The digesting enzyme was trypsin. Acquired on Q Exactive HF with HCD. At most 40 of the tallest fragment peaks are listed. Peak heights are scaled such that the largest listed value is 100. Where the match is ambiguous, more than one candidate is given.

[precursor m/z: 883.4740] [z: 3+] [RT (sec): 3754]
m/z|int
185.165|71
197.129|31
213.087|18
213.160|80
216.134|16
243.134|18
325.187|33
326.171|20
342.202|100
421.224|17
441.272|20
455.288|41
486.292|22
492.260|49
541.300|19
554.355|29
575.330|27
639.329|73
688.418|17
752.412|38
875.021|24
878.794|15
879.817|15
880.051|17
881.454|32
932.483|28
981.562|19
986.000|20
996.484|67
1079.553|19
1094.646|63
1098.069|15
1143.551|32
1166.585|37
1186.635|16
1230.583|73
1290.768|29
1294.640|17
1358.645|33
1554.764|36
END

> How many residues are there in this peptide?
Peptide length = 23 residues.

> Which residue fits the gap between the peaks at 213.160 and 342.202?
The interval measures 129.042 and matches glutamate (E), residue mass 129.043.

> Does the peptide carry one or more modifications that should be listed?
Yes, list oxidation on M21.

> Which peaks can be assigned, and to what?
y3 +M[Oxidation]VR = 421.224, y4 +A = 492.260, y5 +F = 639.329, y6 +L = 752.412, y7 +E = 881.454, y8 +D = 996.484, y9 +F = 1143.551, y10 +S = 1230.583, y11 +Q = 1358.645, y13 +PV = 1554.764, b2 +IV = 213.160, b3 +E = 342.202, b4 +I = 455.288, b5 +V = 554.355, b9 = 981.562, b10 +I = 1094.646, b12 +PV = 1290.768, y5-CH4SO = 575.330, y6-CH4SO = 688.418, y8-CH4SO = 932.483, y9-CH4SO = 1079.553, y10-CH4SO = 1166.585, y11-CH4SO = 1294.640, a2 = 185.165, int PV = 197.129, int PD = 213.087, int SK = 216.134, int EI = 243.134, int PVQ = 325.187, int PDI = 326.171, int VEIV = 441.272

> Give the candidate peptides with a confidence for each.
IVEIVSKPDIPVQSFDELFAM[Oxidation]VR 99%

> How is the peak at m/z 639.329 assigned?
The ion y5 accounts for m/z 639.329: the last 5 residues (FAMVR), charge 1+.